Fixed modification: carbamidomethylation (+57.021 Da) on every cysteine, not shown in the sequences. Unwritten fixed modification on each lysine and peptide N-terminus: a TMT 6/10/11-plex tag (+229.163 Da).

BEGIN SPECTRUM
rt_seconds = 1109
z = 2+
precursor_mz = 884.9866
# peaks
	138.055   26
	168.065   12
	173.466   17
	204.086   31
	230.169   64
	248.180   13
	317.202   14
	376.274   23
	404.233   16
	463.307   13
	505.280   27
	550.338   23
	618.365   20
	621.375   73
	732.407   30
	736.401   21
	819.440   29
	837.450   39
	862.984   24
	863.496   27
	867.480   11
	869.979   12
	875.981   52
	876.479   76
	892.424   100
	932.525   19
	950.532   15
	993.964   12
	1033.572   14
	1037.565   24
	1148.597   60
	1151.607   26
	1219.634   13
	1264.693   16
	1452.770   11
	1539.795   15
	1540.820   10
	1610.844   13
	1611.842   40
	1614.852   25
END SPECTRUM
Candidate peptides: {"SSTLNSLTDASSK": 0.99}
Formula: C68[13C]8H131N17[15N]2O28 | Calculated monoisotopic mass: 1767.9620 Da | Matched intensity: 65% | Cleavages seen: 12 of 12 | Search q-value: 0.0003 | Organism: Chaetomium thermophilum | Precursor neutral mass: 1767.959 Da | Residues the ladder does not order: none
Peak assignments:
230.169,tag ion
317.202,b1
376.274,y1
404.233,b2
463.307,y2
505.280,b3
550.338,y3
618.365,b4
621.375,y4
732.407,b5
736.401,y5
819.440,b6
837.450,y6
875.981,precursor-H2O++
876.479,precursor-NH3++
932.525,b7
950.532,y7
1033.572,b8
1037.565,y8
1148.597,b9
1151.607,y9
1219.634,b10
1264.693,y10
1452.770,y12

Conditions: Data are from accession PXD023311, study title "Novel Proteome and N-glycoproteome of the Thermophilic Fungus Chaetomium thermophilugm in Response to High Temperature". The sample was obtained from Thermochaetoides thermophila. Sample details: strain: CGMCC 3.17990; material: mycelium; medium: CCM medium; time: 3 days growth; temperature: 30, 50 and 55 °C mixed in one TMT set; fraction: 6. The digest was prepared with trypsin. Instrument used: Q Exactive Plus. Fragmentation used: HCD.